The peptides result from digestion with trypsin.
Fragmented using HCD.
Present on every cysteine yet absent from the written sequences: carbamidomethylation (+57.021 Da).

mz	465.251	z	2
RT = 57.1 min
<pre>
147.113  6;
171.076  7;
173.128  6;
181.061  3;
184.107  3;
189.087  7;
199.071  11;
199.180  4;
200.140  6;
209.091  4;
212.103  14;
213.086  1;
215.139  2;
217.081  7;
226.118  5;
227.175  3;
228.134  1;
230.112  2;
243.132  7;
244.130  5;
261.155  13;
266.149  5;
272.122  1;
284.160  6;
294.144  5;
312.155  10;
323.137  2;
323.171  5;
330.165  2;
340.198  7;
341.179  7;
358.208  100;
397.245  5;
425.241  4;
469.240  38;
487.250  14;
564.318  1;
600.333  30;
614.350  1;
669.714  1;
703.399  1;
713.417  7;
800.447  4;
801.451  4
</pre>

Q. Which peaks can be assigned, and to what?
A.
147.11	y1
261.16	y2
358.21	y3
487.25	y4
244.13	y4++
600.33	y5
713.42	y6
800.45	y7
217.08	b2
330.17	b3
340.20	y3-H2O
341.18	y3-NH3
469.24	y4-H2O
199.07	b2-H2O
312.16	b3-H2O
425.24	b4-H2O
189.09	a2
184.11	PN-CO internal
199.18	IL-CO internal
212.10	PN internal
215.14	LE-CO internal
227.18	IL internal
243.13	LE internal

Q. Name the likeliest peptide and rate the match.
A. ESILEPNK [99%]

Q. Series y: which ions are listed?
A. y1, y2, y3, y4, y5, y6 and y7.

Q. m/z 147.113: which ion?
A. Identity of m/z 147.113: y1 - the last residue (K), charge 1+.

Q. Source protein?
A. Cytochrome c oxidase subunit 2 (AZI85_11405, A0A150WCA8, Bdellovibrio bacteriovorus), residues 277 to 284 (other genes whose proteins hold it: 3).

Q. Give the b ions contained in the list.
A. b2 and b3.